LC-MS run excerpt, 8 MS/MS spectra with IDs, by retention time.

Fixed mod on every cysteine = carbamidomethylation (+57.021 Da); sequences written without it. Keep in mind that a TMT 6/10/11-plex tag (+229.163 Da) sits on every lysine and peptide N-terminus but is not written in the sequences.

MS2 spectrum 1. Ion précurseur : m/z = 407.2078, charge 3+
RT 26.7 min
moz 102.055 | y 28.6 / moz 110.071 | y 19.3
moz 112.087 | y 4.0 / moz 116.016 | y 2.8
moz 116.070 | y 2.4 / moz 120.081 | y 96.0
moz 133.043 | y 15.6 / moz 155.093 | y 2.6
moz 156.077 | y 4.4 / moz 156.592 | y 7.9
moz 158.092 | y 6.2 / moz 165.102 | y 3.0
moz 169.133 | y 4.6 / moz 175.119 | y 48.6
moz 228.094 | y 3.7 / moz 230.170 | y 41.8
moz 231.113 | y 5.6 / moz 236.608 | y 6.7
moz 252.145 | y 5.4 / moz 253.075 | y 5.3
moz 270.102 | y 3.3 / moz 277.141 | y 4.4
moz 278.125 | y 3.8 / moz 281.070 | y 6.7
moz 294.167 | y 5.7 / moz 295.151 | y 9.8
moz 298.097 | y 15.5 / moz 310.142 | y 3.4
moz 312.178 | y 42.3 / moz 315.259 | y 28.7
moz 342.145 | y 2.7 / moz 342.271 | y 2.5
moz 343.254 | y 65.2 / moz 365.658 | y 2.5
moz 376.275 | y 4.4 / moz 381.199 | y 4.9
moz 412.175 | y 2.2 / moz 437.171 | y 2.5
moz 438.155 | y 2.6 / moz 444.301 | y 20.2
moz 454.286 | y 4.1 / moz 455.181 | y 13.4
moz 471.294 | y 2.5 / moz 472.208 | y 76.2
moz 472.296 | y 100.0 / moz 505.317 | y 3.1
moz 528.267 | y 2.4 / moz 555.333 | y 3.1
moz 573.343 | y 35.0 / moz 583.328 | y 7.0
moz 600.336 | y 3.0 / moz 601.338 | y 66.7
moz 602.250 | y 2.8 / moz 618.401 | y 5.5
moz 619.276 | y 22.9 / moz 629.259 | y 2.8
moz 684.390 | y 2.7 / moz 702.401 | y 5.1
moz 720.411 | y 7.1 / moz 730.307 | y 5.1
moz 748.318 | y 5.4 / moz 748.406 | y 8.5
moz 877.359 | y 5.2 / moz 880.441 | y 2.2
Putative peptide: IEEFCHR
Estimated probability: 99%
Annotated peaks:
mz,ion
102.055,imm. E
110.071,imm. H
112.087,imm. R-17
120.081,imm. F
133.043,imm. C(cam)
156.592,y2(2+)
158.092,y1-17
175.119,y1
228.094,y3-17(2+)
230.170,tag ion
236.608,y3(2+)
270.102,CH-28 internal
294.167,y2-18
295.151,y2-17
298.097,CH internal
310.142,y4(2+)
312.178,y2
315.259,a1
343.254,b1
365.658,y5-18(2+)
444.301,a2
454.286,b2-18
455.181,y3-17
472.208,y3
472.296,b2
573.343,a3
583.328,b3-18
601.338,b3
602.250,y4-17
619.276,y4
720.411,a4
730.307,y5-18
748.318,y5
748.406,b4
877.359,y6

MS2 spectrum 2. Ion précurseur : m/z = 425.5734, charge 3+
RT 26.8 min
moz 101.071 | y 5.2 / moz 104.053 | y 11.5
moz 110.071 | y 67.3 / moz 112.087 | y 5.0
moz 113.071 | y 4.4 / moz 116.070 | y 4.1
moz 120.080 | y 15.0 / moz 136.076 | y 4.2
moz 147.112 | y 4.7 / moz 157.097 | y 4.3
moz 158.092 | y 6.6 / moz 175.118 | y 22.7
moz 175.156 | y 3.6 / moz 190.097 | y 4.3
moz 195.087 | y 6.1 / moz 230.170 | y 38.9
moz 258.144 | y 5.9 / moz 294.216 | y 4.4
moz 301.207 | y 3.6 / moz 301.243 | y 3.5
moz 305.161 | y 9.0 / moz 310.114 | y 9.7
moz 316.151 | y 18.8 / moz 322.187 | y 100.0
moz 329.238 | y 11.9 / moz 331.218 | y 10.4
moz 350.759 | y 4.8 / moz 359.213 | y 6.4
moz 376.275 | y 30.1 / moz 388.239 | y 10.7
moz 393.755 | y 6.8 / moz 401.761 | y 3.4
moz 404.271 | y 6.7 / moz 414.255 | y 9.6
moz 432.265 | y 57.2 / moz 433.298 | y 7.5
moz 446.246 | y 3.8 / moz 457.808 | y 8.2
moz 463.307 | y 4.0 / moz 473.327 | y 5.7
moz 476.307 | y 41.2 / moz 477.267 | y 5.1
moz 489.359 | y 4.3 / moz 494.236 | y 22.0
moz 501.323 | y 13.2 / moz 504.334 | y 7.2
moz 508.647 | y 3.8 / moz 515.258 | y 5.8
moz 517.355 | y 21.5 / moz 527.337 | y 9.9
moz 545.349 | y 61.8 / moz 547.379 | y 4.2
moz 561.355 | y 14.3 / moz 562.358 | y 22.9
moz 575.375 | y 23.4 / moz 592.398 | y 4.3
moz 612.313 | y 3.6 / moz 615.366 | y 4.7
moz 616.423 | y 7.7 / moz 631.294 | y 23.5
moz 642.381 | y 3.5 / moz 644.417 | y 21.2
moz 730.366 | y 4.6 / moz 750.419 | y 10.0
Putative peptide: TTLVHGDFR
Estimated probability: 99%
Annotated peaks:
mz,ion
110.071,imm. H
112.087,imm. R-17
120.080,imm. F
158.092,y1-17
175.118,y1
195.087,HG internal
230.170,tag ion
305.161,y2-17
310.114,HGD internal
316.151,y5(2+)
322.187,y2
331.218,b1
404.271,a2
414.255,b2-18
432.265,b2
477.267,b7(2+)
494.236,y4
517.355,a3
527.337,b3-18
545.349,b3
616.423,a4
631.294,y5
644.417,b4
730.366,y6

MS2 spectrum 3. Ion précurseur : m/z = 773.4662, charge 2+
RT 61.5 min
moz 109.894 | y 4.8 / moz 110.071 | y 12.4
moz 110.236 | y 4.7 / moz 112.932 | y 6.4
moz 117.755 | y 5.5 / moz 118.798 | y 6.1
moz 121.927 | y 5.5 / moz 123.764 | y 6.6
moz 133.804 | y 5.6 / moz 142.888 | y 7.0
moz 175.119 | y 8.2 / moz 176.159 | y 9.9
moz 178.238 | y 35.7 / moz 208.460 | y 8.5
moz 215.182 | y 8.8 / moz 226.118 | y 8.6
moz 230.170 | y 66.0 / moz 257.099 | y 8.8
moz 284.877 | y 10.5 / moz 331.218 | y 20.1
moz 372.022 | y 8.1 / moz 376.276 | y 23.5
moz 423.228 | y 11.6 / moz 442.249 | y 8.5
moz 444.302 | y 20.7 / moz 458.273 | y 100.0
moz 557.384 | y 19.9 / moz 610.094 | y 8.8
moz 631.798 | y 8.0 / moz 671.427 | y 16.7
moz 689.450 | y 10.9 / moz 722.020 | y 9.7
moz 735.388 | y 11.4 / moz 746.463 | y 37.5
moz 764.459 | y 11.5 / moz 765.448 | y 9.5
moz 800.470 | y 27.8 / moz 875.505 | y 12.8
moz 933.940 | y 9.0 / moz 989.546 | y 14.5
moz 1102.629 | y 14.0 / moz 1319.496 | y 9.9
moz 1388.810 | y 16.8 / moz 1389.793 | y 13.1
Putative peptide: TLLNEPSSVK
Estimated probability: 99%
Annotated peaks:
mz,ion
230.170,tag ion
331.218,b1
376.276,y1
444.302,b2
557.384,b3
671.427,b4
746.463,y5
764.459,parent-18(2+)
800.470,b5
875.505,y6
989.546,y7
1102.629,y8

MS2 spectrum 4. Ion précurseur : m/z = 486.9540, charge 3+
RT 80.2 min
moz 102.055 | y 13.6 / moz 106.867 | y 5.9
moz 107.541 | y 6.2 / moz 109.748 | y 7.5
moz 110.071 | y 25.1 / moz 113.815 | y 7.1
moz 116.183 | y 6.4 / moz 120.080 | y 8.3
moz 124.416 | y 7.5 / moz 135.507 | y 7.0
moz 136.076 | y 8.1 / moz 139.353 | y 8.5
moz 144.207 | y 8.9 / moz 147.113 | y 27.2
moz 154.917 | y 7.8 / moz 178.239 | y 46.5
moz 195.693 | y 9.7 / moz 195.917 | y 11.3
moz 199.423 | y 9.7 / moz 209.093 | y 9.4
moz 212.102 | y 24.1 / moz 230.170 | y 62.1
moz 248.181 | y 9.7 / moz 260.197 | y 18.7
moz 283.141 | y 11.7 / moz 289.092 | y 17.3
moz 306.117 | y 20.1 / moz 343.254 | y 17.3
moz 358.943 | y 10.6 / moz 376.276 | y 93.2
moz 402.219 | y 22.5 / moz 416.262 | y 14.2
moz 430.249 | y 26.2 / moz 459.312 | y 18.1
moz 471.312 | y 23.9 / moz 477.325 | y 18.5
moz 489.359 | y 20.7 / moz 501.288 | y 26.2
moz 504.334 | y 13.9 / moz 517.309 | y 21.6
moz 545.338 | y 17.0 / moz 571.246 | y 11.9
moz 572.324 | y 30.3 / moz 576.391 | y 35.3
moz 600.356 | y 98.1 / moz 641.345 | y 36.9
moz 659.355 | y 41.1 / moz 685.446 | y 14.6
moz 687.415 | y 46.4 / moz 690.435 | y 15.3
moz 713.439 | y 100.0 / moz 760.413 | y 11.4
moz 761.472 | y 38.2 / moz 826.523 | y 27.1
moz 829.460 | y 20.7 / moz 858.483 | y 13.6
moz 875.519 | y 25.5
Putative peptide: EAAASLGLTLQR
Estimated probability: 99%
Annotated peaks:
mz,ion
102.055,imm. E
230.170,tag ion
416.262,y3
430.249,b2
501.288,b3
517.309,y4
572.324,b4
641.345,b5-18
659.355,b5
687.415,y6
829.460,b7

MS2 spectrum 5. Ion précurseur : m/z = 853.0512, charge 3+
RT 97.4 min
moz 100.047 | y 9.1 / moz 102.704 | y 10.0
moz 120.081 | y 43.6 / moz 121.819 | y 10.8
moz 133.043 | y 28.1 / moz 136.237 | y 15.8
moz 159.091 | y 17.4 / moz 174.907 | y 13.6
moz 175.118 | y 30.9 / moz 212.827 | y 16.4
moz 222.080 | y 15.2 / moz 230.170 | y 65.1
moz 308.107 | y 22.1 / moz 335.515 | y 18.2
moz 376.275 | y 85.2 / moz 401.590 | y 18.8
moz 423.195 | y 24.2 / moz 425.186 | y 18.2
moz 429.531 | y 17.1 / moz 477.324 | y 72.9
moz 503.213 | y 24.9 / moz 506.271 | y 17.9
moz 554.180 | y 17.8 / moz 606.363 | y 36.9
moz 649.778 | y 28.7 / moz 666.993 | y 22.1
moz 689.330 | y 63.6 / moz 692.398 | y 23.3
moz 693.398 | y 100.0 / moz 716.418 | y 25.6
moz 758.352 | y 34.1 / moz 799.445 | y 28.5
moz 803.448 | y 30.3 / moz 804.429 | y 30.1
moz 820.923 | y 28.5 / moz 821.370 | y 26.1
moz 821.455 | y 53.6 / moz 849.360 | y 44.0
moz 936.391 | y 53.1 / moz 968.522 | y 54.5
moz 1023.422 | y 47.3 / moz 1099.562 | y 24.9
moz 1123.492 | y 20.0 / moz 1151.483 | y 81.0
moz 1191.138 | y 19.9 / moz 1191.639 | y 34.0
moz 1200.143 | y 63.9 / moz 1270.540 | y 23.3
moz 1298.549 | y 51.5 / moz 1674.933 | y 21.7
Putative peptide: TENDCSSQFCMFQSETK
Estimated probability: 99%
Annotated peaks:
mz,ion
120.081,imm. F
133.043,imm. C(cam)
230.170,tag ion
308.107,FC internal
376.275,y1
477.324,y2
606.363,y3
689.330,b4
693.398,y4
803.448,y5-18
804.429,y5-17
821.370,a5
821.455,y5
849.360,b5
936.391,b6
968.522,y6
1023.422,b7
1099.562,y7
1123.492,a8
1151.483,b8
1298.549,b9

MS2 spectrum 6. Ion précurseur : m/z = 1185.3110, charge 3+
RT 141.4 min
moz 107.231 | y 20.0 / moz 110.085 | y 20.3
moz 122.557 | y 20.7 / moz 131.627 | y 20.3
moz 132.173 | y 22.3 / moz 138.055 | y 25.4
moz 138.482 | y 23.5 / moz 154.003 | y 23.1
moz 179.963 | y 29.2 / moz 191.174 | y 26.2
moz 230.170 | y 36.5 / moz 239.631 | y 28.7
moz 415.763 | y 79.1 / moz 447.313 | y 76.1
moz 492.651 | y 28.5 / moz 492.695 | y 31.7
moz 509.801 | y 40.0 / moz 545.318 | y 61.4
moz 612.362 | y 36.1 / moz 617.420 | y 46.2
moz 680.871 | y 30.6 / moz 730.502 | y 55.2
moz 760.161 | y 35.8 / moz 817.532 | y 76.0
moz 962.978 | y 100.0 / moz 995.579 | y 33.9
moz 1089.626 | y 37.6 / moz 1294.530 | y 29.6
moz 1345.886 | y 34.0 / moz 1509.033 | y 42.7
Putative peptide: KQDSTAPSSTSSSSDPILDFNISLAVAK
Estimated probability: 90%
Annotated peaks:
mz,ion
230.170,tag ion
415.763,b3(2+)
447.313,y2
509.801,b5(2+)
545.318,b6(2+)
617.420,y4
680.871,b9(2+)
730.502,y5
817.532,y6
962.978,b15(2+)
1089.626,b6

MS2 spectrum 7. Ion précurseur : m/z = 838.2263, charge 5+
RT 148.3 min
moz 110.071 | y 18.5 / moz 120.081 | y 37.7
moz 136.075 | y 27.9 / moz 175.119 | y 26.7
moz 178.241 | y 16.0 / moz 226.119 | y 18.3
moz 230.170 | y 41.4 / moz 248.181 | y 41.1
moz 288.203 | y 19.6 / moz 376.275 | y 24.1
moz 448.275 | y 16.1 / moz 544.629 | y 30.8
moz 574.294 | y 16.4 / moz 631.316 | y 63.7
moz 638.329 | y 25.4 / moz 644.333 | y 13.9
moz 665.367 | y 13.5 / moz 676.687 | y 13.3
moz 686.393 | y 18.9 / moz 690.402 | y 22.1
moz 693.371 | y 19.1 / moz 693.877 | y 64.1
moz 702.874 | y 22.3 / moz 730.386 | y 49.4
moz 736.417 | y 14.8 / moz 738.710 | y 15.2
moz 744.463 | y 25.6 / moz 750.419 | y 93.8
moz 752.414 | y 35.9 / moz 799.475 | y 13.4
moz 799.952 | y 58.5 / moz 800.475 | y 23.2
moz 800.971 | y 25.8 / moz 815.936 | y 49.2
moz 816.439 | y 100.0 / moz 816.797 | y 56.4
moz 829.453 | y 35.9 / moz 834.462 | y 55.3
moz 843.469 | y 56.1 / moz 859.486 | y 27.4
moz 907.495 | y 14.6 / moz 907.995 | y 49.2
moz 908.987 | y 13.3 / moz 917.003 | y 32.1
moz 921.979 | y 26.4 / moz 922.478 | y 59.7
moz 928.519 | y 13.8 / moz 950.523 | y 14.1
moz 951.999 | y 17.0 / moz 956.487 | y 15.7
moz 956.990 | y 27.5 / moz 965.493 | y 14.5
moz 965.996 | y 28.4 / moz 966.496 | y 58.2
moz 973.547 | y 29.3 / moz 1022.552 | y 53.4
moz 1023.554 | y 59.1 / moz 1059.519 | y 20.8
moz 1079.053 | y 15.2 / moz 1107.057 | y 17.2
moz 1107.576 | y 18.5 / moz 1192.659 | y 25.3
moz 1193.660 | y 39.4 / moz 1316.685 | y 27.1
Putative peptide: IGKPDECAGIVSFLCSEDASYITGETVVVGGGTPSR
Estimated probability: 90%
Annotated peaks:
mz,ion
120.081,imm. F
136.075,imm. Y
175.119,y1
230.170,tag ion
574.294,y6
631.316,y7
665.367,b8(2+)
693.877,b9(2+)
730.386,y8
750.419,b10(2+)
799.952,b11(2+)
829.453,y9
834.462,b12-18(2+)
843.469,b12(2+)
907.995,b13-18(2+)
917.003,b13(2+)
928.519,y10
973.547,b14(2+)
1316.685,y14

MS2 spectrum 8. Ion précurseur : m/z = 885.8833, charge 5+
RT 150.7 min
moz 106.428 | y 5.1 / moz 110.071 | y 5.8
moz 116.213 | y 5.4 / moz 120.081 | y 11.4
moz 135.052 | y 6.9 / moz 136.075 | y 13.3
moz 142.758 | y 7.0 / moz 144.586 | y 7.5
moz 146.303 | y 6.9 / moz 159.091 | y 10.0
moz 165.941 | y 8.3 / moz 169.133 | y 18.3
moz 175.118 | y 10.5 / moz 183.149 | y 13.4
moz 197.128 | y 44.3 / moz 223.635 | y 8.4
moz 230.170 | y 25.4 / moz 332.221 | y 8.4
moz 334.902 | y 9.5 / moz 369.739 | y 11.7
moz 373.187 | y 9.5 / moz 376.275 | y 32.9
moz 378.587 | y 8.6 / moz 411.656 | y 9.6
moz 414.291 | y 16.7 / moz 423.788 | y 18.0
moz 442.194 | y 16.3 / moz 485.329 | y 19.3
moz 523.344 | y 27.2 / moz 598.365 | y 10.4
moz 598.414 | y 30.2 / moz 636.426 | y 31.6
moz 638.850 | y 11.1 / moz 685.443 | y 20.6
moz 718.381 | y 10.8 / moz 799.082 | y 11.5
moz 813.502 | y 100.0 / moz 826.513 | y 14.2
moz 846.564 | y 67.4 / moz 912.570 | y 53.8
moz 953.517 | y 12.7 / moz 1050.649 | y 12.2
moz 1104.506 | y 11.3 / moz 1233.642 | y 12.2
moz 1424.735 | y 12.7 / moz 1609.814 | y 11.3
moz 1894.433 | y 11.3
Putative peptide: AIAISAGVPVVPGTDAPITSLHEAHEFSNTYGFPIIFK
Estimated probability: 90%
Annotated peaks:
mz,ion
110.071,imm. H
120.081,imm. F
136.075,imm. Y
169.133,VP-28 internal
197.128,VP internal
230.170,tag ion
376.275,y1
414.291,b2
423.788,y5(2+)
442.194,PGTDA internal
485.329,b3
523.344,y2
598.414,b4
636.426,y3
685.443,b5
813.502,b7
846.564,y5
912.570,b8
1050.649,y7
1233.642,y19(2+)
1424.735,y23(2+)
1609.814,y27(2+)

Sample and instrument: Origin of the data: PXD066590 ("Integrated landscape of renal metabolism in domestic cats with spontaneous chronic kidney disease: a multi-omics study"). The sample material stems from Felis catus. Sample details: material: kidney medulla. Peptides were generated by digestion with trypsin. Instrument for these spectra: Orbitrap Fusion Lumos.